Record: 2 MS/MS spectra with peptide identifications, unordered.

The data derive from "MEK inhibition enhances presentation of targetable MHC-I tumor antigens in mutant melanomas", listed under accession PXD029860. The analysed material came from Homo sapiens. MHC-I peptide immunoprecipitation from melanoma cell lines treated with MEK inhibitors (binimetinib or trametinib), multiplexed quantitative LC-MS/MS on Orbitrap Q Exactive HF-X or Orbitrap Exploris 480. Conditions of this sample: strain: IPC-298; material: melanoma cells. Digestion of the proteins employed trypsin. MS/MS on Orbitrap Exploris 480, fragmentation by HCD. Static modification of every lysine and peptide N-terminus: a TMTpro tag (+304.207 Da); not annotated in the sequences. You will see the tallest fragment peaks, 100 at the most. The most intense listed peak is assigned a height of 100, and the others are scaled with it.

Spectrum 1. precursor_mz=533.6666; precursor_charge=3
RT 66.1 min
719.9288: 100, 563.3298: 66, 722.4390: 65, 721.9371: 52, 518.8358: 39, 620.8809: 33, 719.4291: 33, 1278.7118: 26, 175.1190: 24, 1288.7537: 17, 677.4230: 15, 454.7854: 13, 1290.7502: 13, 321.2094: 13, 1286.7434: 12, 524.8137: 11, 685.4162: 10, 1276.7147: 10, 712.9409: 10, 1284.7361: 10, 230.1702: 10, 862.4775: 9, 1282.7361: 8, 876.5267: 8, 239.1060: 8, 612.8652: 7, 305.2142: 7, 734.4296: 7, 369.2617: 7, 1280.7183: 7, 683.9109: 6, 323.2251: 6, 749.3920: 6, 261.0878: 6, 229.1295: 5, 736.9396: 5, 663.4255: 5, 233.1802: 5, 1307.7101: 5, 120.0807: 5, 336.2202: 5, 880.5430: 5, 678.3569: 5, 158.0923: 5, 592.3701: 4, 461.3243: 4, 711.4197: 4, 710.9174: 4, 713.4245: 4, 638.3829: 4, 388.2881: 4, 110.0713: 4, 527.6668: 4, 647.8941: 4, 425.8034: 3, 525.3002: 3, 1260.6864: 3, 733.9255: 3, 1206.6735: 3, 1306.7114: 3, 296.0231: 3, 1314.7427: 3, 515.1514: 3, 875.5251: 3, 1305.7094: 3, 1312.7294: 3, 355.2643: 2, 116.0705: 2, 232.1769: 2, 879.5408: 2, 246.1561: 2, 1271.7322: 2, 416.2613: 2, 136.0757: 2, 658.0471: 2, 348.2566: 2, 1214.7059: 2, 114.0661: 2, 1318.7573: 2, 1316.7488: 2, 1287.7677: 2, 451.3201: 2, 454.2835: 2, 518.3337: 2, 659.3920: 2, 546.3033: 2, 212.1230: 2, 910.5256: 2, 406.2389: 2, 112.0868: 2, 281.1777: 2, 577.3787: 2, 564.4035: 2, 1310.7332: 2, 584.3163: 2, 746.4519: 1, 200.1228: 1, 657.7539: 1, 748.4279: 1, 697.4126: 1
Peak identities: y1 (175.12), y2 (246.16), y4 (416.26), y5 (563.33), y6 (678.36), y7 (749.39), y8 (862.48), b1^2+ (369.26), b2^2+ (425.80), b3^2+ (461.32), b4^2+ (518.84), b5^2+ (592.37), b6^2+ (620.88), b7^2+ (677.42), b8^2+ (712.94), y1-NH3 (158.09), y2-NH3 (229.13), y4-NH3^2+ (200.12), y5-NH3 (546.30), precursor-H2O^3+ (527.67), immonium R-NH3 (112.09), immonium F (120.08), tag ion (305.21)
Matches:
* KLADFGLAR	0.98
Intensity explained: 30%
Bond coverage: 8 of 8
Termini: one end was not made by the enzyme

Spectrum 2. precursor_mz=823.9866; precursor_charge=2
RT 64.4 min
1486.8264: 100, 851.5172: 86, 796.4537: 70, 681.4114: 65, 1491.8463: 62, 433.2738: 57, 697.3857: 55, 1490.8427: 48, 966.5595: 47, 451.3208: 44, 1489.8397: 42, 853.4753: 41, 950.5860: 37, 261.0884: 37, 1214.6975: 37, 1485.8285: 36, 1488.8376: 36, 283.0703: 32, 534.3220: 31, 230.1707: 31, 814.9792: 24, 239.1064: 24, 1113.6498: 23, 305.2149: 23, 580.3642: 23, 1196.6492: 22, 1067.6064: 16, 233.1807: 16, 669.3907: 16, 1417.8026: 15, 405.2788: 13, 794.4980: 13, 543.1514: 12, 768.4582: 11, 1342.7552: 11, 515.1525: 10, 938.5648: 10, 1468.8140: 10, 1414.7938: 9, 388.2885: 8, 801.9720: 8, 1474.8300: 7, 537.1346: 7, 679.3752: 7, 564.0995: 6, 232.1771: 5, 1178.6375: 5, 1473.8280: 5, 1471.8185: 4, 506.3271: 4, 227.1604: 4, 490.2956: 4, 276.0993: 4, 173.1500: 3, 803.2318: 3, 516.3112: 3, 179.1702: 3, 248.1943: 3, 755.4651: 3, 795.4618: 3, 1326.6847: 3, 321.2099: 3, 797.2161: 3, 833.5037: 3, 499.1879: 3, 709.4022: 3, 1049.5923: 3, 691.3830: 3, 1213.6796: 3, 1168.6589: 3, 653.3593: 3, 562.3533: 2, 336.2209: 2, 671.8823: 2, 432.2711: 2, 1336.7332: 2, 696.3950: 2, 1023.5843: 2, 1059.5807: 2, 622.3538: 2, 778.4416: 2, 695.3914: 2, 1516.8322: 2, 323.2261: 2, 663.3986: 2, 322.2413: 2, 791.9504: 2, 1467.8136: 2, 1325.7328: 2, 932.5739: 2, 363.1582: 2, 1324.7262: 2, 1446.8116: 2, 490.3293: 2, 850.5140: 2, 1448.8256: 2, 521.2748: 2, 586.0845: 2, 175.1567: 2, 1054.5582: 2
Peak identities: y1 (451.32), y2 (580.36), y3 (681.41), y4 (794.50), y5 (851.52), y6 (950.59), y7 (1113.65), y8 (1214.70), b1 (433.27), b2 (534.32), b3 (697.39), b4 (796.45), b5 (853.48), b6 (966.56), b7 (1067.61), b8 (1196.65), y2-H2O (562.35), y3-H2O (663.40), y5-H2O (833.50), y6-H2O (932.57), b2-H2O (516.31), b3-H2O (679.38), b4-H2O (778.44), b7-H2O (1049.59), b8-H2O (1178.64), a1 (405.28), a2 (506.33), a3 (669.39), a4 (768.46), a6 (938.56), a8 (1168.66), precursor-H2O^2+ (814.98), tag ion (305.21)
Matches:
* QTYVGITEK	0.99
Intensity explained: 54%
Bond coverage: 8 of 8
Termini: one end was not made by the enzyme